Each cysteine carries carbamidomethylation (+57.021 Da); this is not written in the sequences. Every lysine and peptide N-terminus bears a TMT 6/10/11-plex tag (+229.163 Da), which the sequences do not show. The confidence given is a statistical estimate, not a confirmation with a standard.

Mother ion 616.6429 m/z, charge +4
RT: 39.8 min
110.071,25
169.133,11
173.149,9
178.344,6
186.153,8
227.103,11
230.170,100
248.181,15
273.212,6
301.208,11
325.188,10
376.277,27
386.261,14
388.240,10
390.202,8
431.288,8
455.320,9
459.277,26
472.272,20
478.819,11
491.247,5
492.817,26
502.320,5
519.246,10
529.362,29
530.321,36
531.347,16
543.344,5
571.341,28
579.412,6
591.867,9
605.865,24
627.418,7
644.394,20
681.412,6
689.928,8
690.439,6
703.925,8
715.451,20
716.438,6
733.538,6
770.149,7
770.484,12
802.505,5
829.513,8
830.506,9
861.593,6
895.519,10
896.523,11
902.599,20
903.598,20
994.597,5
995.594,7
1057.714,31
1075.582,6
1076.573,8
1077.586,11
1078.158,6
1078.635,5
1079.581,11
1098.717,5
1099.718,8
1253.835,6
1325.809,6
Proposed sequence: ASAAPKPEPVPVQKK, probability 0.99
Modified residues: only the fixed ones | Theoretical neutral mass: 2462.5396 Da | Precursor error: +1.2 ppm | Matched intensity: 40% | Cleavages seen: 9 of 14 | Protein: Isoform 3 of PDZ and LIM domain protein 5 (PDLIM5, Q96HC4-3) | Residues: 84-98 | Species: Homo sapiens | Observed mass: 2462.542 Da | Order not shown by the fragments: A4-K6, P7-E8, P9-V10, P11-V12
Identified fragments: {"376.277": "y1+", "733.538": "y2+", "861.593": "y3+", "1057.714": "y5+", "529.362": "y5++", "1253.835": "y7+", "627.418": "y7++", "301.208": "b1+", "388.240": "b2+", "459.277": "b3+", "492.817": "b6++", "605.865": "b8++", "703.925": "b10++", "273.212": "a1+", "325.188": "int. PVQ", "681.412": "int. PKPE", "230.170": "whole tag"}

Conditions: Origin (species): Homo sapiens. Lower extremity artery tissue from amputations; proteins digested and TMT6-labelled, pooled, analysed by LC-MS/MS on a TripleTOF 5600 with a 95 min gradient, two repeat injections. Sample conditions: material: lower extremity artery. enzyme=trypsin. Instrument and fragmentation method: TripleTOF 5600, HCD.